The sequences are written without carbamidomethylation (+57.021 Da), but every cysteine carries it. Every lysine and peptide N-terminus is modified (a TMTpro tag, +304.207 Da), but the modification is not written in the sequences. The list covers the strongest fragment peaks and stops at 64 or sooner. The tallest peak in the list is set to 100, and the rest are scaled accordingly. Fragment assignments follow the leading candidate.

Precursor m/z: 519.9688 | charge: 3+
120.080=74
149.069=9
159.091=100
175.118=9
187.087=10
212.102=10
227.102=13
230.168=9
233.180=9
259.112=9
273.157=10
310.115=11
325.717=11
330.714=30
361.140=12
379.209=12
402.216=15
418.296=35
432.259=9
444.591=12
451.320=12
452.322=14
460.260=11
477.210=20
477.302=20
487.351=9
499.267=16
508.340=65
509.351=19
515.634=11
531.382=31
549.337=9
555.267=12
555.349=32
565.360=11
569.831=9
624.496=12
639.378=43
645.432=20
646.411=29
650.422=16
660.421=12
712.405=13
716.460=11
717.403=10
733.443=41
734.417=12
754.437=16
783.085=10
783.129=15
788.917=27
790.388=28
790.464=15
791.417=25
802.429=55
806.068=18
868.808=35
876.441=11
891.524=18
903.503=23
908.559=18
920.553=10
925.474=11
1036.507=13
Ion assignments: y1 451.320; y2 508.340; y3 639.378; b1 418.296; b2 531.382; b3 646.411; b4 733.443; imm. W 159.091
Top hit: LIDSWMGK
Probability: 0.99
Other contenders: none close
Modified residues: only the fixed ones
Theoretical neutral mass: 1556.8882 Da
Mass error: -2.3 ppm
Explained intensity: 28%
Cleavages seen: 7 of 7
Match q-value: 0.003
Organism: Homo sapiens
Order taken from the database: none

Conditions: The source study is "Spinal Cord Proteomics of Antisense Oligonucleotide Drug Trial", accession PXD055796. In terms of species, the sample is from Homo sapiens. Sample conditions: run type: fraction series; material: spinal cord tissue; extract: high-pH reversed-phase peptide fraction; fraction: 25. Peptides were generated by digestion with trypsin. Peptides were fragmented with HCD and the spectra were recorded on Orbitrap Astral.